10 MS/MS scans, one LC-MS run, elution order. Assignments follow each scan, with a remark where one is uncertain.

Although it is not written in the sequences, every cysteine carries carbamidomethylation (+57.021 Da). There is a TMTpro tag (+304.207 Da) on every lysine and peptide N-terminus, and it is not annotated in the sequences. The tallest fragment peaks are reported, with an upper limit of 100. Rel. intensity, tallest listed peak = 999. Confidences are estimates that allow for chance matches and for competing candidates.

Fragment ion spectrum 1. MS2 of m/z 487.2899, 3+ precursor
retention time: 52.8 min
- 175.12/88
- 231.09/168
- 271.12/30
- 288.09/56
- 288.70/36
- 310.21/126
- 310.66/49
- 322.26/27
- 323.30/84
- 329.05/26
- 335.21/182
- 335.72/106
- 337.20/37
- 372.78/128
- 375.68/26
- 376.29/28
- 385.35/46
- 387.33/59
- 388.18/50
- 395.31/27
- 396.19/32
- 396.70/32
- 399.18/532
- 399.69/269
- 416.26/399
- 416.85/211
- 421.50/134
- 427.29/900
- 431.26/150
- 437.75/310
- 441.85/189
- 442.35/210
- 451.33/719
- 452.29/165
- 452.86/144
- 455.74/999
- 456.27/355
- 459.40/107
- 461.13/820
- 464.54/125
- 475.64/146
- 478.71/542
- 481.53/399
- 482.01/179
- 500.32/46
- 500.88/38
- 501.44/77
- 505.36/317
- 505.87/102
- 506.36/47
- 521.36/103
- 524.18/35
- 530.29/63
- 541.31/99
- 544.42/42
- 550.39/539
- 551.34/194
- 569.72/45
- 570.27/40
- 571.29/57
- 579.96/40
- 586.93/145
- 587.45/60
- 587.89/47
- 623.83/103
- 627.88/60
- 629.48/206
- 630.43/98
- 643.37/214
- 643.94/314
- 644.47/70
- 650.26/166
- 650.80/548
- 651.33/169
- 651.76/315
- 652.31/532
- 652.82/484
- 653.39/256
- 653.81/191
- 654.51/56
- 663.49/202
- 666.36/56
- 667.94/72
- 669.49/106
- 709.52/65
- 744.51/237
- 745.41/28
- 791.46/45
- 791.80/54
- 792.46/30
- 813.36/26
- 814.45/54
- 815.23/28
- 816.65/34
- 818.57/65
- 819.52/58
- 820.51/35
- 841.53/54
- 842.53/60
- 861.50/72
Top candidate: RPRQLSGGQR picked at isotope +1
Conf.: 0.75
Competing matches: something else (0.25)
Annotation:
175.12	y1
451.33	y8²⁺
461.13	b1
231.09	b1²⁺
842.53	b4
478.71	b5²⁺
550.39	b7²⁺
643.37	b9²⁺
399.18	y4-H2O
541.31	b2-NH3 or b7-H2O²⁺

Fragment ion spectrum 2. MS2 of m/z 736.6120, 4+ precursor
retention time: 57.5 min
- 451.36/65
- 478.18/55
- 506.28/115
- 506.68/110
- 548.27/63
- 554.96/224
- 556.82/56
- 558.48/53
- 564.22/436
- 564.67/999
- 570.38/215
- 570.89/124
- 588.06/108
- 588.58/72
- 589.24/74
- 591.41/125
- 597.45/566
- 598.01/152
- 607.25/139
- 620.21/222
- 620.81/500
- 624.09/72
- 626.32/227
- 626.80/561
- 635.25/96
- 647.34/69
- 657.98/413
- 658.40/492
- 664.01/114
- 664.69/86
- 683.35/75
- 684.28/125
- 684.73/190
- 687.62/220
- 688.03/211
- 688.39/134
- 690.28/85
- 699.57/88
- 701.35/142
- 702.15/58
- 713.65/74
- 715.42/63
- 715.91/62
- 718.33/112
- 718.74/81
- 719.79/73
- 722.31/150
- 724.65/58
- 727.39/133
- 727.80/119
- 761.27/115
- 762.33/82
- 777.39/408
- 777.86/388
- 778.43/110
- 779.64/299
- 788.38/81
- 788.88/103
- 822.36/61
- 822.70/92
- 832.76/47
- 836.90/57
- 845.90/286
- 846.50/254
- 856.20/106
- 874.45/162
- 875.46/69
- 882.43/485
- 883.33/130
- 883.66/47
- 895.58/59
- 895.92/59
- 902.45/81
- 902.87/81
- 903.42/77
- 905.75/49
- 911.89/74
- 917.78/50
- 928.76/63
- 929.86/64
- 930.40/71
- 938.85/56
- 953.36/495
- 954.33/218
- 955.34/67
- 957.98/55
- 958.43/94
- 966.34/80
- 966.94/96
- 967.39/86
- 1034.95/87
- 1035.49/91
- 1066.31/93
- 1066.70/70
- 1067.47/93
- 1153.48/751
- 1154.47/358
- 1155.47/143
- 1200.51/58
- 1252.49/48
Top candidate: EGGVNIHQIDADHVSLACDETTTR picked at isotope +1
Conf.: 0.99
Competing matches: none close
Chemical formula: C115[13C]7H197N35[15N]2O45S
Explained intensity: 40%
Protein's organism: Streptomyces formicae
Residues the ladder does not order: E1-G3, I9-D10, A11-D12, H13-V14, T21-R24
Annotation:
478.18	y4
607.25	y5
722.31	y6
882.43	y7
953.36	y8
1066.31	y9
1153.48	y10
788.38	y14²⁺
902.45	y16²⁺
966.34	y17²⁺
1034.95	y18²⁺
548.27	b3
647.34	b4
761.27	b5
874.45	b6
506.28	b7²⁺
570.38	b8²⁺
777.39	b12²⁺
895.58	b14²⁺
597.45	b14³⁺
564.22	y15³⁺ or b13³⁺
626.80	b9²⁺ or y11²⁺
845.90	y15²⁺ or b13²⁺
875.46	b6+i
883.33	y7+i
954.33	y8+i
1154.47	y10+i

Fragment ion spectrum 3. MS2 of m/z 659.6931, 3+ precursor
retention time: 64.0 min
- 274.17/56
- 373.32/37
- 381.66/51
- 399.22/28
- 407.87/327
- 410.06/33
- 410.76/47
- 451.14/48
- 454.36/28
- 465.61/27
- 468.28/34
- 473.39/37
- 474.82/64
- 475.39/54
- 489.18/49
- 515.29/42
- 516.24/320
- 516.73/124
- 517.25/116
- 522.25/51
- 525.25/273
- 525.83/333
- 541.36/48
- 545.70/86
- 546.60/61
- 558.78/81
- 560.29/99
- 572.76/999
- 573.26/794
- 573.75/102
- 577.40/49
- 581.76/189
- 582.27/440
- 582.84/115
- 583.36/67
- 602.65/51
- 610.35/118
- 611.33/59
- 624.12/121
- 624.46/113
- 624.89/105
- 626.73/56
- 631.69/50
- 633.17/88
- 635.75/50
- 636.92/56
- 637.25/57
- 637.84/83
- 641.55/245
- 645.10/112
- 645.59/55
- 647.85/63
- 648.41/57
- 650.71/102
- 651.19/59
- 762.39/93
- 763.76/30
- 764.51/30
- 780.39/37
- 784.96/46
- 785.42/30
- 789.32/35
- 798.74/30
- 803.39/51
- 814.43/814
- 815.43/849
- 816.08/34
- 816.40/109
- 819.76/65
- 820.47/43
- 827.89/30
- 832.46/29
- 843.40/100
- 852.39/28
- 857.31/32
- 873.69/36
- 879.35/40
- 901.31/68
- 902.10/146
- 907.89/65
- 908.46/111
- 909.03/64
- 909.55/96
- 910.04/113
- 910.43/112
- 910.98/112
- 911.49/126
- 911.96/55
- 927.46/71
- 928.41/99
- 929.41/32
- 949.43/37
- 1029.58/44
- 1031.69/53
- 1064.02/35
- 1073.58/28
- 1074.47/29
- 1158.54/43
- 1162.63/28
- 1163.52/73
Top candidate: SALDAGETLPENTVVR picked at isotope +1
Conf.: 0.55
Competing matches: SALDAGETLPEN[Deamidated]TVVR (0.10); something else (0.35)
Either deamidation, or the instrument picked a heavier isotope.
Annotation (best match):
274.17	y2
373.32	y3
814.43	y7
407.87	y7²⁺
927.46	y8
762.39	b5
525.25	b8²⁺
1162.63	b9
582.27	b9²⁺
516.24	b8-H2O²⁺
572.76	b9-H2O²⁺

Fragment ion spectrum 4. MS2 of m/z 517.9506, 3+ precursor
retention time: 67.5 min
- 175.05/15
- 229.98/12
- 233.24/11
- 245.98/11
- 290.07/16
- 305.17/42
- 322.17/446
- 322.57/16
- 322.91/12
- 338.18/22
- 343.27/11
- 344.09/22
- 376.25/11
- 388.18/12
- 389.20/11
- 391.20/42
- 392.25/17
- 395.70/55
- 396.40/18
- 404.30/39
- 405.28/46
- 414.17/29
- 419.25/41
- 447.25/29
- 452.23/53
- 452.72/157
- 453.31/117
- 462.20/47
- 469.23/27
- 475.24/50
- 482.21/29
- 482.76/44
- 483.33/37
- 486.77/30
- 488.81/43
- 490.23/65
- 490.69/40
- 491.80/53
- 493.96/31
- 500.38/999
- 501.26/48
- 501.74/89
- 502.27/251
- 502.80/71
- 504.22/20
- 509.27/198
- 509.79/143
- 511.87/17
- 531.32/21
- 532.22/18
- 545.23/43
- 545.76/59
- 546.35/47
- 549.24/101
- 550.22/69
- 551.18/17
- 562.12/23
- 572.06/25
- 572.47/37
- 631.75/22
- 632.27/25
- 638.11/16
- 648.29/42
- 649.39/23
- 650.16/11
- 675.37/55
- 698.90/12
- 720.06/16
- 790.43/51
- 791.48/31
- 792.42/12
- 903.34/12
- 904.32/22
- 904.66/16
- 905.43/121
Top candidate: GVAEELVSATDR picked at isotope +1
Conf.: 0.90
Competing matches: none close
Chemical formula: C59[13C]7H112N16[15N]2O24
Explained intensity: 17%
Protein's organism: Streptomyces formicae
Residues the ladder does not order: G1-E5, T10-R12
Annotation:
391.20	y3
462.20	y4
549.24	y5
648.29	y6
790.43	b5
452.72	b6²⁺
502.27	b7²⁺
531.32	y5-H2O
649.39	y6+i
791.48	b5+i

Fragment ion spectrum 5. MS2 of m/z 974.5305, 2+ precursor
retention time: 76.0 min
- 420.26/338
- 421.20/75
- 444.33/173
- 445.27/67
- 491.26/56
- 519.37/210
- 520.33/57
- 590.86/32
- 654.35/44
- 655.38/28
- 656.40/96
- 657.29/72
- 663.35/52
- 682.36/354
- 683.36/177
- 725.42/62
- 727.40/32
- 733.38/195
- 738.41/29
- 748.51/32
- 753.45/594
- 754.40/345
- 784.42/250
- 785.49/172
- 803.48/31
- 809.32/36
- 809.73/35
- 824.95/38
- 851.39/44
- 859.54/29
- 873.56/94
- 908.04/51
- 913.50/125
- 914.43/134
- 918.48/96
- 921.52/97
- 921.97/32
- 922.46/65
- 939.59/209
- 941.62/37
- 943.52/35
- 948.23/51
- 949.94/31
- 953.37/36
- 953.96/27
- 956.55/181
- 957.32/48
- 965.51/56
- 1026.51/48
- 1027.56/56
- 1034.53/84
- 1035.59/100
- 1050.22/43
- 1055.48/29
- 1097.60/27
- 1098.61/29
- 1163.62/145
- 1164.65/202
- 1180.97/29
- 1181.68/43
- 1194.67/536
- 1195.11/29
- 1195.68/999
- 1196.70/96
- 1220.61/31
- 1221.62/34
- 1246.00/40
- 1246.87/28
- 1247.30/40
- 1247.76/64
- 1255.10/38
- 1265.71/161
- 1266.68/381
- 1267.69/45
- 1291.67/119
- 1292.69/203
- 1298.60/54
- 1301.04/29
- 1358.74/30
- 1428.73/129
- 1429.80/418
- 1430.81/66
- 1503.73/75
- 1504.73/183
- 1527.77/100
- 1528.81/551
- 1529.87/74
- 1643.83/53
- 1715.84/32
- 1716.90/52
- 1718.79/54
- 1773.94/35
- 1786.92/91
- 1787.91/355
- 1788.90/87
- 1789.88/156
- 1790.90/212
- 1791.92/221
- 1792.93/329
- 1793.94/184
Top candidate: DVYAPAIEGAPDIVGR picked at isotope +1
Conf.: 0.99
Competing matches: none close
Chemical formula: C81[13C]7H140N20[15N]2O27
Explained intensity: 38%
Protein's organism: Streptomyces formicae
Residues the ladder does not order: P11-D12, I13-V14, G15-R16
Annotation:
444.33	y4
656.40	y6
727.40	y7
784.42	y8
913.50	y9
1026.51	y10
1097.60	y11
1194.67	y12
1265.71	y13
1428.73	y14
1527.77	y15
420.26	b1
519.37	b2
682.36	b3
753.45	b4
921.52	b6
1034.53	b7
1163.62	b8
1220.61	b9
1291.67	b10
1503.73	b12
1715.84	b14
1247.76	y13-H2O
491.26	a2
654.35	a3
725.42	a4
421.20	b1+i
445.27	y4+i
520.33	b2+i
683.36	b3+i
754.40	b4+i

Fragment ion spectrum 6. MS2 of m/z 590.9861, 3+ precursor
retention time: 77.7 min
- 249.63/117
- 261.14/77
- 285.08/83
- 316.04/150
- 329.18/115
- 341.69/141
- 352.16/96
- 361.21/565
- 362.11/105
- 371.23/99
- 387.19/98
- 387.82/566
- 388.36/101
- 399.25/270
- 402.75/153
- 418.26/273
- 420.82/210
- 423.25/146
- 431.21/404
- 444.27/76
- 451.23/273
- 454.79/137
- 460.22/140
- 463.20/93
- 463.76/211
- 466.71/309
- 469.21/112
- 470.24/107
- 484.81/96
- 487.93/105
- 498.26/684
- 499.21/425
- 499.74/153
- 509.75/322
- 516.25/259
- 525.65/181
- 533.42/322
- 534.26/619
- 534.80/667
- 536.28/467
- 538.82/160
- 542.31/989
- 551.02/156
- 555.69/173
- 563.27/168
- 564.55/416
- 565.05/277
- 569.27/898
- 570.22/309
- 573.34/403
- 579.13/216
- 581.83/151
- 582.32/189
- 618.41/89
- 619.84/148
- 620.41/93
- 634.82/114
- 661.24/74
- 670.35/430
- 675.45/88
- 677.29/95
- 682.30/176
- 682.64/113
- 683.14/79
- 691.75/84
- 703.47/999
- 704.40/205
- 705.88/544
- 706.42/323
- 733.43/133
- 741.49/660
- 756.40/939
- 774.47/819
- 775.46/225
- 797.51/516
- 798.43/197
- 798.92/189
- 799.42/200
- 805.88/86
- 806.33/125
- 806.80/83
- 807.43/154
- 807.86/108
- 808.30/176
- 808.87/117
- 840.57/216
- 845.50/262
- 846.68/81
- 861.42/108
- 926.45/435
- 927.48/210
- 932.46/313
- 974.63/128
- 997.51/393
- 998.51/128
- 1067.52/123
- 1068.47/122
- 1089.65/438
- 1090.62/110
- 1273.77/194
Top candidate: LN[Deamidated]GIAAEDIAHWR
Conf.: 0.99
Competing matches: none close
Chemical formula: C73[13C]7H124N20[15N]2O23
Precursor error: -1.2 ppm
Explained intensity: 48%
Protein's organism: Streptomyces formicae
Residues the ladder does not order: G3-I4
Annotation:
361.21	y2
498.26	y3
249.63	y3²⁺
569.27	y4
682.30	y5
341.69	y5²⁺
797.51	y6
399.25	y6²⁺
926.45	y7
463.76	y7²⁺
997.51	y8
499.74	y8²⁺
534.80	y9²⁺
619.84	y11²⁺
677.29	y12²⁺
418.26	b1
533.42	b2
703.47	b4
774.47	b5
845.50	b6
423.25	b6²⁺
974.63	b7
487.93	b7²⁺
1089.65	b8
1273.77	b10
705.88	b11²⁺
798.92	b12²⁺
573.34	b3-NH3
536.28	b8-H2O²⁺
675.45	a4
362.11	y2+i
570.22	y4+i
704.40	b4+i
775.46	b5+i
798.43	y6+i
846.68	b6+i
927.48	y7+i
998.51	y8+i
1090.62	b8+i

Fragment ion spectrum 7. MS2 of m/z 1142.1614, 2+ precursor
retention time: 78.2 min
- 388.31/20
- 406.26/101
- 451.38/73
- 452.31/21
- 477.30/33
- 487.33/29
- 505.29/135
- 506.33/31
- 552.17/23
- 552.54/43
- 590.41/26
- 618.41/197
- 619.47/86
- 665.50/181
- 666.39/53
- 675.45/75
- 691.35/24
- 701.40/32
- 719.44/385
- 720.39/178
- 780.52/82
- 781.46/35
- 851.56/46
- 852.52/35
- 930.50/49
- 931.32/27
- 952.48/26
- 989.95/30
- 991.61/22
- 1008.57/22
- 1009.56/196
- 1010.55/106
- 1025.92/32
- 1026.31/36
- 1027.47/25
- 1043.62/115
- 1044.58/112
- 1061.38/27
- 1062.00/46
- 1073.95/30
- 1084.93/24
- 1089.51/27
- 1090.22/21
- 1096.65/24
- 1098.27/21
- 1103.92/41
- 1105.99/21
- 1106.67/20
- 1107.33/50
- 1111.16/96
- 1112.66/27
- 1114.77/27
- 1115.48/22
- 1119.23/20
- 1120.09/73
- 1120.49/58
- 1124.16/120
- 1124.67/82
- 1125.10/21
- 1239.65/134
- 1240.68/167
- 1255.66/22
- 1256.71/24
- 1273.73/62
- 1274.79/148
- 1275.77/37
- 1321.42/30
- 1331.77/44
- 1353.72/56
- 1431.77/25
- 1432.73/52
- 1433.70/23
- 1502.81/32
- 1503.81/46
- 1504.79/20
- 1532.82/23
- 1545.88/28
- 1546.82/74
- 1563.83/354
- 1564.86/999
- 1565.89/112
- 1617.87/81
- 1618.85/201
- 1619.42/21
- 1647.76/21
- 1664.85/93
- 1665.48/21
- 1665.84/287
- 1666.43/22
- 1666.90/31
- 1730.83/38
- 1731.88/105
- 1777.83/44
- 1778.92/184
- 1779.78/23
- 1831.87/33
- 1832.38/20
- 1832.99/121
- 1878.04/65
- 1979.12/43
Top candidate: TVLTPNITEGTADLTK picked at isotope +1
Conf.: 0.98
Competing matches: none close
Chemical formula: C88[13C]14H174N20[15N]4O33
Explained intensity: 44%
Protein's organism: Streptomyces formicae
Residues the ladder does not order: P5-N6, T8-E9
Annotation:
451.38	y1
665.50	y3
780.52	y4
851.56	y5
952.48	y6
1009.56	y7
1239.65	y9
1563.83	y12
1664.85	y13
406.26	b1
505.29	b2
618.41	b3
719.44	b4
930.50	b6
1043.62	b7
1273.73	b9
1431.77	b11
1502.81	b12
1617.87	b13
1730.83	b14
1831.87	b15
991.61	y7-H2O
1545.88	y12-H2O
1546.82	y12-NH3
1647.76	y13-NH3
487.33	b2-H2O
701.40	b4-H2O
1255.66	b9-H2O
1256.71	b9-NH3
477.30	a2
590.41	a3
691.35	a4
452.31	y1+i
506.33	b2+i
619.47	b3+i
666.39	y3+i
720.39	b4+i
781.46	y4+i
931.32	b6+i
1010.55	y7+i

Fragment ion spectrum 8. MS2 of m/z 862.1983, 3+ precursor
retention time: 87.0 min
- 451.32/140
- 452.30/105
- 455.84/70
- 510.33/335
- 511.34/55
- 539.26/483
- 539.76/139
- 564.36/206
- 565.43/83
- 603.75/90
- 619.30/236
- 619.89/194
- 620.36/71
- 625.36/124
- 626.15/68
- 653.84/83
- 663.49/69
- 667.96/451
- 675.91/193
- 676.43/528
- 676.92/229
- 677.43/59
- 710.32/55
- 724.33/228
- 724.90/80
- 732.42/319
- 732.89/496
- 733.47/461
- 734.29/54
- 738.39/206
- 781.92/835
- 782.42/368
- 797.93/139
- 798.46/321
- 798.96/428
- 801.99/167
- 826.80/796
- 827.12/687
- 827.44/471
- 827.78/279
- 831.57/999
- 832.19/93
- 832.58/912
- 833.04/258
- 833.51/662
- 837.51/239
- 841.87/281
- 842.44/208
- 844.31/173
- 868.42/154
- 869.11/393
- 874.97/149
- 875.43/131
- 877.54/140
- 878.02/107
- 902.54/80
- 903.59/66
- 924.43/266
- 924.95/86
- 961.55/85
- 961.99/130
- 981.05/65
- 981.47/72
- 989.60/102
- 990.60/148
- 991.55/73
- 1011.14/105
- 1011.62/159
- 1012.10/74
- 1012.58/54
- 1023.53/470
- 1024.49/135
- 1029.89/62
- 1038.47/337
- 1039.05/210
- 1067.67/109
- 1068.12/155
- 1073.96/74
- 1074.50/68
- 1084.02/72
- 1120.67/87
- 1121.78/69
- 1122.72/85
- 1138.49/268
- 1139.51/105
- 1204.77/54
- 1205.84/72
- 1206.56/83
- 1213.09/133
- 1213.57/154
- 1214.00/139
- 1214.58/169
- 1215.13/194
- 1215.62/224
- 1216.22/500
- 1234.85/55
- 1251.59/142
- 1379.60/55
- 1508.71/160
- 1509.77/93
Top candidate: KGDGSALIIMSAPAVLK picked at isotope +1
Conf.: 0.99
Competing matches: none close
Chemical formula: C98[13C]21H206N22[15N]6O31S
Explained intensity: 17%
Protein's organism: Streptomyces formicae
Residues the ladder does not order: G2-L7, P13-A14
Annotation:
451.32	y1
564.36	y2
663.49	y3
831.57	y5
902.54	y6
989.60	y7
1120.67	y8
924.43	y16²⁺
619.30	b7²⁺
675.91	b8²⁺
732.89	b9²⁺
798.46	b10²⁺
841.87	b11²⁺
961.55	b14²⁺
565.43	y2+i
1121.78	y8+i

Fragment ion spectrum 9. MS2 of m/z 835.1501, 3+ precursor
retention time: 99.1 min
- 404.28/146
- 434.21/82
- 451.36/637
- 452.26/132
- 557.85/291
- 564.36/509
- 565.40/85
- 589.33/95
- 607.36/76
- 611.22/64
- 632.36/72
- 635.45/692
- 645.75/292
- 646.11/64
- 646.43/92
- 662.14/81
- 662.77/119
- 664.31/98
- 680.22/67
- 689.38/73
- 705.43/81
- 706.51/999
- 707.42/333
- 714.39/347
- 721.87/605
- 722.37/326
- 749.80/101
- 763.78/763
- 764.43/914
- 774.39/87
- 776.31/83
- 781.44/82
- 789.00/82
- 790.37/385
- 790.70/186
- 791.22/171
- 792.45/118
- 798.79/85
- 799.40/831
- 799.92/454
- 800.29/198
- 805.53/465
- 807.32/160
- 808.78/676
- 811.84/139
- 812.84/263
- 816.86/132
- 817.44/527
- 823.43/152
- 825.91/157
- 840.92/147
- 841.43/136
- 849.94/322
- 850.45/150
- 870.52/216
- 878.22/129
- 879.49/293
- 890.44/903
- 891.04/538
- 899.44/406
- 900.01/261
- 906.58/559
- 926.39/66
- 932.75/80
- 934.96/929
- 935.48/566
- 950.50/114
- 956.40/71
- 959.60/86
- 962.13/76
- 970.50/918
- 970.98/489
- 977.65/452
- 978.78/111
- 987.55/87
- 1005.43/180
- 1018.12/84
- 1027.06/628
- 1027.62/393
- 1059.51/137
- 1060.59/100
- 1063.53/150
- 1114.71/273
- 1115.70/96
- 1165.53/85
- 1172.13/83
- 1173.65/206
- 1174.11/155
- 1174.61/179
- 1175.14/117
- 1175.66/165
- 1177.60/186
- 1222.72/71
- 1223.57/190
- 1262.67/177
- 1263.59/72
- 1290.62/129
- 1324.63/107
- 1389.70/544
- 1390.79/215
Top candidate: SLGSDN[Deamidated]AINIVHATVAALK
Conf.: 0.95
Competing matches: none close
Chemical formula: C98[13C]14H189N25[15N]4O34
Precursor error: -0.7 ppm
Explained intensity: 52%
Protein's organism: Streptomyces formicae
Residues the ladder does not order: S1-D5
Annotation:
451.36	y1
564.36	y2
635.45	y3
706.51	y4
805.53	y5
906.58	y6
977.65	y7
1114.71	y8
557.85	y8²⁺
607.36	y9²⁺
870.52	y14²⁺
764.43	b5
879.49	b6
950.50	b7
1063.53	b8
1177.60	b9
589.33	b9²⁺
1290.62	b10
646.11	b10²⁺
1389.70	b11
763.78	b12²⁺
799.40	b13²⁺
849.94	b14²⁺
899.44	b15²⁺
934.96	b16²⁺
970.50	b17²⁺
1027.06	b18²⁺
689.38	y4-NH3
959.60	y7-H2O
632.36	b4-NH3
840.92	b14-H2O²⁺
1018.12	b18-H2O²⁺
452.26	y1+i
565.40	y2+i
707.42	y4+i
978.78	y7+i
1115.70	y8+i
1390.79	b11+i

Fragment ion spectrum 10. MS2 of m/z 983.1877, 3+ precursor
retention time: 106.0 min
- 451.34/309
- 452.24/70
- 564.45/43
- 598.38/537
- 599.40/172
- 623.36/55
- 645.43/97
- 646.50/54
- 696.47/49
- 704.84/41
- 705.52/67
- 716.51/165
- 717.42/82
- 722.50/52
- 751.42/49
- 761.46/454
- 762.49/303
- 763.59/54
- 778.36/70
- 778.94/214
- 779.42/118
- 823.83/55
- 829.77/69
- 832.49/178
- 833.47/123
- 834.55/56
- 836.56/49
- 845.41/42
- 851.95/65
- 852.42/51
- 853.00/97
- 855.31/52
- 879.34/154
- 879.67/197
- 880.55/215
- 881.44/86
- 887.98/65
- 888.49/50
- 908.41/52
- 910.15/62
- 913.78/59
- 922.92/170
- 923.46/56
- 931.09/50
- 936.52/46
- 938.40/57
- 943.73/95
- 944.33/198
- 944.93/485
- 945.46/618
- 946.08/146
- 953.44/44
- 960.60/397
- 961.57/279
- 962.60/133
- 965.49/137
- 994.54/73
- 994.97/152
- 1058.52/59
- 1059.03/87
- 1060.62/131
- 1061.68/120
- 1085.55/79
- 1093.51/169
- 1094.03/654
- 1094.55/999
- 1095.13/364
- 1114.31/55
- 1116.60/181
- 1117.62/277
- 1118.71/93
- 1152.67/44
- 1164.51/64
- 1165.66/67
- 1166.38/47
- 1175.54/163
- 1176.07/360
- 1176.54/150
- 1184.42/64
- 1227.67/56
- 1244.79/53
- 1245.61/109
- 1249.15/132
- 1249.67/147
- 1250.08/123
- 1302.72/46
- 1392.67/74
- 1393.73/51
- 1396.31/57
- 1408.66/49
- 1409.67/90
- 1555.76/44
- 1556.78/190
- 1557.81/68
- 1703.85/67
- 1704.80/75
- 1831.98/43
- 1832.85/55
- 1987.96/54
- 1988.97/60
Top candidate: Q[Deamidated]LVAYVGEDEFFQGVQAYFK
Conf.: 0.85
Competing matches: something else (0.15)
Chemical formula: C127[13C]14H205N25[15N]4O39
Precursor error: +3.8 ppm
Explained intensity: 45%
Protein's organism: Streptomyces formicae
Residues the ladder does not order: Q1-Y5, V6-E8, D9-E10
Annotation:
451.34	y1
598.38	y2
761.46	y3
832.49	y4
960.60	y5
1116.60	y7
1244.79	y8
880.55	b5
1165.66	b8
1409.67	b10
705.52	b10²⁺
1556.78	b11
778.94	b11²⁺
1703.85	b12
852.42	b12²⁺
1831.98	b13
945.46	b14²⁺
1987.96	b15
994.97	b15²⁺
1058.52	b16²⁺
1094.55	b17²⁺
1176.07	b18²⁺
1227.67	y8-NH3
1392.67	b10-NH3
452.24	y1+i
599.40	y2+i
833.47	y4+i
881.44	b5+i
1393.73	b10-NH3+i
1557.81	b11+i
1704.80	b12+i
1832.85	b13+i
1988.97	b15+i

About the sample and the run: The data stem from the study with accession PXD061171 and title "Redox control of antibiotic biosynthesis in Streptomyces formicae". In terms of species, the sample is from Streptomyces formicae. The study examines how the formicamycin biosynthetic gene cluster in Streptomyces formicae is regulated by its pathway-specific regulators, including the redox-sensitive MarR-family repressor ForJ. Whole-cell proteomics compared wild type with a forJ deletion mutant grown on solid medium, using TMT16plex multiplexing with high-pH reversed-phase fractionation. Recorded for this sample: material: whole-cell biomass; medium: SFM agar; time: 5 days growth. The protease used was trypsin. How were the spectra acquired? On Orbitrap Eclipse, using CID. Fragments were measured at unit resolution, so match them within 0.5 m/z.